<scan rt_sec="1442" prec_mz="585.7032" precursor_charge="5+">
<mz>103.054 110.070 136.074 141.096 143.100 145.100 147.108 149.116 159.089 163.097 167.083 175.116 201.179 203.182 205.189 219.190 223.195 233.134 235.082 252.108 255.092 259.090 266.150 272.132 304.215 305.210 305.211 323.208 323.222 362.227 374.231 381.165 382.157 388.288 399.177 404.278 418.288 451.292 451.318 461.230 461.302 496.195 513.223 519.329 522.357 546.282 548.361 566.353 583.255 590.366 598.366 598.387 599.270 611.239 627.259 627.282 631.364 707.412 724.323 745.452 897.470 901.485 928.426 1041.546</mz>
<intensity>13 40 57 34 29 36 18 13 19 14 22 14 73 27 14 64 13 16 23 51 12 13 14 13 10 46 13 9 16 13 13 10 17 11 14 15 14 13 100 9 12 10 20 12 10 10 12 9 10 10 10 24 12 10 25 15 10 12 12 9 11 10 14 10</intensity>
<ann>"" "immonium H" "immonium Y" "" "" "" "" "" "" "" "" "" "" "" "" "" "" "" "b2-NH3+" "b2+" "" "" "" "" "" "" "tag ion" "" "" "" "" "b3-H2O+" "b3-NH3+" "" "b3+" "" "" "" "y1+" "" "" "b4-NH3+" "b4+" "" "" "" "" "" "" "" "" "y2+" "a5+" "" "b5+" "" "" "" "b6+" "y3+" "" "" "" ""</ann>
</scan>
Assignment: NHFNNPQTC[Carbamidomethyl]K[iTRAQ8plex]PSVYSTFFK[iTRAQ8plex], 90%
Precursor mass error: -3.6 ppm
Bonds covered: 8 of 18
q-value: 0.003
Measured neutral mass: 2923.480 Da

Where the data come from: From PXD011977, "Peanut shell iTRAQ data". Taxon: Arachis hypogaea. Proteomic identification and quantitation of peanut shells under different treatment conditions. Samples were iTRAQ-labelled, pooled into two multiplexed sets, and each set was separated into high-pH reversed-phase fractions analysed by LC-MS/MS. Sample conditions: run type: fraction series; material: shell; extract: high-pH reversed-phase peptide fraction; itraq channels: mixed treatment conditions. The proteins were cleaved with trypsin. Instrument: TripleTOF 5600.